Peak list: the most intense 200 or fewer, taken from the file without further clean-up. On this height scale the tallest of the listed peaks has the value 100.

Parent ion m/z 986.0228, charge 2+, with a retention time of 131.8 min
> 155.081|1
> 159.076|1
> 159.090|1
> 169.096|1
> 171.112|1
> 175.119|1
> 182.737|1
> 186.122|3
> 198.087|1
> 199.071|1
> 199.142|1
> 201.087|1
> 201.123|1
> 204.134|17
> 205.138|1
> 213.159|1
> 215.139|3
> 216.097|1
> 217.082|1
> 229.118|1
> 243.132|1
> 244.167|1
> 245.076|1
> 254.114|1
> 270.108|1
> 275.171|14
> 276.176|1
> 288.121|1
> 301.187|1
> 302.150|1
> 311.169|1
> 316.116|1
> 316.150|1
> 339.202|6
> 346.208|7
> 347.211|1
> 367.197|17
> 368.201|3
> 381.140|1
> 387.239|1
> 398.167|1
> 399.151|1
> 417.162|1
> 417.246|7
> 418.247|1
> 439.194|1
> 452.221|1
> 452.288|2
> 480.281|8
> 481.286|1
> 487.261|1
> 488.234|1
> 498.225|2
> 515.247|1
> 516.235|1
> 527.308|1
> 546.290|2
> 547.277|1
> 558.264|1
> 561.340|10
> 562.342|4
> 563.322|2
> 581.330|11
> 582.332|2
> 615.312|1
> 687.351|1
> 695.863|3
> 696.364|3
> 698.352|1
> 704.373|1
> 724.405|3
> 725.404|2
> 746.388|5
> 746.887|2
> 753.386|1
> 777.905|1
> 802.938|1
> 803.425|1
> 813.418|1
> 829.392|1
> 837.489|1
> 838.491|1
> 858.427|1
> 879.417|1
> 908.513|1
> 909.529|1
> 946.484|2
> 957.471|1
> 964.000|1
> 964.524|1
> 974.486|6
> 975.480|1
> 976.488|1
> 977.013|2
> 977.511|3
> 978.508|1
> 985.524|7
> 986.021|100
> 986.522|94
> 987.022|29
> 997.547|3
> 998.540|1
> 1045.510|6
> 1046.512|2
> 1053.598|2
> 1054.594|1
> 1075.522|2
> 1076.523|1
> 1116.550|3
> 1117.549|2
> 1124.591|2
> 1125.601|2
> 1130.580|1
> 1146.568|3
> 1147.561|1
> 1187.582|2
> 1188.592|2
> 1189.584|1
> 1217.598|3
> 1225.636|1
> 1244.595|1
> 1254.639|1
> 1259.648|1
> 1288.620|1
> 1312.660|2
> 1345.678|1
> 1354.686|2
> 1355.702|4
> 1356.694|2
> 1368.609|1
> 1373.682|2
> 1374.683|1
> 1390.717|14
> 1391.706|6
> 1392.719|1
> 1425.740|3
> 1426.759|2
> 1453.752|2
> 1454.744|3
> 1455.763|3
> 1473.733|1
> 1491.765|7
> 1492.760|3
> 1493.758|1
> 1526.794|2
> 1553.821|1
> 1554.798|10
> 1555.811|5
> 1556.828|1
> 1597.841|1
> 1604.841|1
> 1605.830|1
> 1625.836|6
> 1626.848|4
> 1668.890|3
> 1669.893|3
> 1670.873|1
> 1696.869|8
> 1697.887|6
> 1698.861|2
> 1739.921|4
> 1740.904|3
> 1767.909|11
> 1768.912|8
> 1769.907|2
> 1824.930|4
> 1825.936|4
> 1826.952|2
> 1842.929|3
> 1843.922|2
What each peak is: a2 (169.096) | internal-GL (171.112) | y2-H2O (186.122) | internal-EA (201.087) | internal-SL (201.123) | y2 (204.134) | y2 isotope (205.138) | internal-IT (215.139) | internal-LE (243.132) | b3 (254.114) | y3 (275.171) | y3 isotope (276.176) | a4 (339.202) | y4 (346.208) | y4 isotope (347.211) | b4 (367.197) | b4 isotope (368.201) | y5 (417.246) | y5 isotope (418.247) | a5 (452.288) | b5 (480.281) | b5 isotope (481.286) | y6 (546.290) | b6-H2O (563.322) | b6 (581.330) | b6 isotope (582.332) | y13-NH3++ (687.351) | y13++ (695.863) | y13++ isotope (696.364) | b13-H2O++ (704.373) | y14++ (746.388) | y14++ isotope (746.887) | b14++ (777.905) | b15++ (813.418) | y10-NH3 (957.471) | y10 (974.486) | y10 isotope (975.480) | y10 2nd isotope (976.488) | parent-H2O++ (977.013) | parent-H2O++ isotope (977.511) | parent++ (986.021) | parent++ isotope (986.522) | parent++ 2nd isotope (987.022) | b9 (997.547) | b11 (1225.636) | b12 (1312.660) | y13-NH3 (1373.682) | y13-NH3 isotope (1374.683) | y13 (1390.717) | b13 (1425.740) | y14 (1491.765) | y14 isotope (1492.760) | y14 2nd isotope (1493.758) | a14 (1526.794) | b14 (1554.798) | b14 isotope (1555.811) | b14 2nd isotope (1556.828) | a15 (1597.841) | y15 (1604.841) | b15 (1625.836) | b15 isotope (1626.848) | b16 (1696.869) | a17 (1739.921) | b17 (1767.909) | b17 isotope (1768.912) | b17 2nd isotope (1769.907) | b18 (1824.930) | b18 isotope (1825.936) | b18 2nd isotope (1826.952)
Match: VN[-17.0265]GLITPYRPMSLEAAAGK (moderate)

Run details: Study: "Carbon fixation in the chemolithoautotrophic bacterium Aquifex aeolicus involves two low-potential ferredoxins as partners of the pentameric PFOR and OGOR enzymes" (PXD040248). Taxonomy: Aquifex aeolicus. Sample details: strain: VF5; material: cells; medium: SME mineral medium with thiosulfate under H2/CO2; time: late exponential phase; extract: total protein extract (5% SDS), S-Trap digestion. For digestion, trypsin was used. MS2 spectra: HCD, acquired on Q Exactive.